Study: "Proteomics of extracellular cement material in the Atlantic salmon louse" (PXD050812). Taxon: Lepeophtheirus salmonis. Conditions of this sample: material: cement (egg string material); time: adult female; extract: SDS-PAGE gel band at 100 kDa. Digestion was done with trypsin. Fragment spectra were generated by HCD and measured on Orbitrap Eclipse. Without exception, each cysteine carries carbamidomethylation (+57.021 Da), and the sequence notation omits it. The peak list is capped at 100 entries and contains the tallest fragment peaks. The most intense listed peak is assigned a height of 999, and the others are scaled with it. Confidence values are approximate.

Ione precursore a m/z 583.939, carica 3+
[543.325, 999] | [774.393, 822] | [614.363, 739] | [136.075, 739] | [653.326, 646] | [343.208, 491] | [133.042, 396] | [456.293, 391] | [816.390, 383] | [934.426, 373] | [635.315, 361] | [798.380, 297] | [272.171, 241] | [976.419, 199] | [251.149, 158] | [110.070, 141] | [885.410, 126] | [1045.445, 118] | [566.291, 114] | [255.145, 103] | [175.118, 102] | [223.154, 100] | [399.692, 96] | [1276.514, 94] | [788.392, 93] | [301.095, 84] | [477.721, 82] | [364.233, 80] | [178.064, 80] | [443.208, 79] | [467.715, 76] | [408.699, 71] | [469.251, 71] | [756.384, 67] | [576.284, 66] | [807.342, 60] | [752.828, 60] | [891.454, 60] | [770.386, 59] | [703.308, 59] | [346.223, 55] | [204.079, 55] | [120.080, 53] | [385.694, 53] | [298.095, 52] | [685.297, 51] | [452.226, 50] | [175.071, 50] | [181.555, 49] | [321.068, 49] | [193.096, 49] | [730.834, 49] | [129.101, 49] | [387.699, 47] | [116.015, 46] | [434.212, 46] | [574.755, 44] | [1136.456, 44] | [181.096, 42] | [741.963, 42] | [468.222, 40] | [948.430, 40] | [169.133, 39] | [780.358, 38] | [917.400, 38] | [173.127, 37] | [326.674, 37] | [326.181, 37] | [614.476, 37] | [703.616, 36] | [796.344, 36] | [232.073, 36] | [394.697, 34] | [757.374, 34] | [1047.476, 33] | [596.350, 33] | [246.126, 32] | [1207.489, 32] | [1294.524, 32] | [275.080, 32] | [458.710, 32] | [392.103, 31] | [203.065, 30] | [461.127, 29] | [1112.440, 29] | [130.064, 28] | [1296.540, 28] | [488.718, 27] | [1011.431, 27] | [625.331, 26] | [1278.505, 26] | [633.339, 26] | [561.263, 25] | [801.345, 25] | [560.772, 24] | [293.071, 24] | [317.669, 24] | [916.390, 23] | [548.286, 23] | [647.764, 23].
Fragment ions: 175.118 y1 +R, 272.171 y2 +P, 343.208 y3 +A, 456.293 y4 +I, 543.325 y5 +S, 614.363 y6 +A, 774.393 y7 +C, 387.699 y7²⁺, 934.426 y8 +C, 467.715 y8²⁺, 251.149 b2 +HI, 364.233 b3 +L, 566.291 b5 +SD, 653.326 b6 +S, 816.390 b7 +Y, 408.699 b7²⁺, 976.419 b8 +C, 488.718 b8²⁺, 1136.456 b9 +C, 1207.489 b10 +A, 1294.524 b11 +S, 647.764 b11²⁺, 255.145 y2-NH3, 326.181 y3-NH3, 596.350 y6-H2O, 756.384 y7-H2O, 757.374 y7-NH3, 917.400 y8-NH3, 458.710 y8-H2O²⁺, 346.223 b3-H2O, 548.286 b5-H2O, 635.315 b6-H2O, 798.380 b7-H2O, 399.692 b7-H2O²⁺, 1276.514 b11-H2O, 223.154 a2, 625.331 a6, 788.392 a7, 948.430 a8, 175.071 int SD-CO, 203.065 int SD, 204.079 int CA-CO, 232.073 int CA, 321.068 int CC, 392.103 int CCA, 110.070 imm H, 133.042 imm C(cam), 136.075 imm Y
Ranked matches:
1) HILSDSYCCASIAPR, high, 99%
Modified residues: only the fixed ones; Explained intensity: 79%; Cleavages seen: 12 of 14; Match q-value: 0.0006; Observed mass: 1748.795 Da; Order taken from the database: H1-I2, S4-D5